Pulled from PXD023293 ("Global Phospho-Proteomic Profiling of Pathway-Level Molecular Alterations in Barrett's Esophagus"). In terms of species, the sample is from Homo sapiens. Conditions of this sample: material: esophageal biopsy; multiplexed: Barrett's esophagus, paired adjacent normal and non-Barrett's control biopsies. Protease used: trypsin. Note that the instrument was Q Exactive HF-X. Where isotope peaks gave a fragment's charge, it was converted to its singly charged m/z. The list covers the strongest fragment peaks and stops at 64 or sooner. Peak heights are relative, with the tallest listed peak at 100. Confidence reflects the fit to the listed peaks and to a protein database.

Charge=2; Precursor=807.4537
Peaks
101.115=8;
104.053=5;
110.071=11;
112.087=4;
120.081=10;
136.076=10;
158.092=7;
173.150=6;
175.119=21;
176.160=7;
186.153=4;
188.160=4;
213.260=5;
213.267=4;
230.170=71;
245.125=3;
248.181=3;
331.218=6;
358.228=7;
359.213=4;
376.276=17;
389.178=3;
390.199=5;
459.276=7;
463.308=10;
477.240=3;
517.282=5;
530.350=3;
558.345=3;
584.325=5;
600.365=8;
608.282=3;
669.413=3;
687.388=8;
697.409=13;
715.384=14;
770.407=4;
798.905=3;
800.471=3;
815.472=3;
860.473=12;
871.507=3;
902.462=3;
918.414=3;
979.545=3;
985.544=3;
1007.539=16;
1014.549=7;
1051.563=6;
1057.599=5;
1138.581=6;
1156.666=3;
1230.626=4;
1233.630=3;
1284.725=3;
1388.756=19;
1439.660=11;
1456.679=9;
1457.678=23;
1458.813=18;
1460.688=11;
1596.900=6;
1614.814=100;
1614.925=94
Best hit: [TMT6plex]-QLEDWLHSK[TMT6plex] (90%)
PTMs: a TMT 6/10/11-plex tag on the N-terminus and a TMT 6/10/11-plex tag on K9
Chemical formula: C68[13C]8H118N16[15N]2O20
Theoretical neutral mass: 1612.8979 Da
Precursor error: -3.1 ppm
Share of listed intensity explained: 21%
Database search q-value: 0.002
Taxon: Homo sapiens
Neutral mass: 1612.893 Da
Stretches of unproven order: L2-D4, W5-L6
Matched peaks: y1 +K[TMT6plex] 376.276, y2 +S 463.308, b1 +[TMT6plex]-Q 358.228, b4 +LED 715.384, b6 +WL 1014.549, a4 687.388, H immonium 110.071, intact tag 230.170